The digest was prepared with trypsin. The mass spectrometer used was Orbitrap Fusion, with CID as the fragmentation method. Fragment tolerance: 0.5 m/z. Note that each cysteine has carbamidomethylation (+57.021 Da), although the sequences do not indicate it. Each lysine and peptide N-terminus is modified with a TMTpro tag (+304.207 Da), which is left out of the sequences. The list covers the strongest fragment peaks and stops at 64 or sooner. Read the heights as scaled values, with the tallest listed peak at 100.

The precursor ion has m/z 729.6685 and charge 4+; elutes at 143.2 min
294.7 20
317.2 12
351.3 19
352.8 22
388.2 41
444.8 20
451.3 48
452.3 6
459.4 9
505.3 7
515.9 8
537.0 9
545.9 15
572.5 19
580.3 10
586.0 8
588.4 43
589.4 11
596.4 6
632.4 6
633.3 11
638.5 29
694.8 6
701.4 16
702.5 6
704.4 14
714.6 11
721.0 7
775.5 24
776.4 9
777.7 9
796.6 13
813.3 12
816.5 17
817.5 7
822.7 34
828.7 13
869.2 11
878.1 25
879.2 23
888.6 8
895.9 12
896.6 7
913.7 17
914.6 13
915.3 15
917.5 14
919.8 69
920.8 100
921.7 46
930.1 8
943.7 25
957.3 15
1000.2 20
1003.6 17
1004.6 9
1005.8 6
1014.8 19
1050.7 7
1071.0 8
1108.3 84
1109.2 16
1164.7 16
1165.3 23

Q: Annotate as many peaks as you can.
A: 451.3 = y1, 588.4 = y2, 294.7 = y2++, 701.4 = y3, 351.3 = y3++, 816.5 = y4, 917.5 = y5, 459.4 = y5++, 515.9 = y6++, 796.6 = y8++, 878.1 = y9++, 586.0 = y9+++, 913.7 = y10++, 957.3 = y11++, 1014.8 = y12++, 1071.0 = y13++, 505.3 = b2, 633.3 = b3, 704.4 = b4, 775.5 = b5, 888.6 = b6, 1003.6 = b7, 943.7 = b12++, 1000.2 = b13++, 1050.7 = b14++, 1108.3 = b15++, 1164.7 = b16++, 822.7 = b17+++, 869.2 = y9-H2O++, 572.5 = b9-H2O++, 452.3 = y1 iso1, 589.4 = y2 iso1, 702.5 = y3 iso1, 776.4 = b5 iso1, 817.5 = y4 iso1, 1004.6 = b7 iso1

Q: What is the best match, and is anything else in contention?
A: SIQAALDSAYKELTDLHK
ID confidence: 99%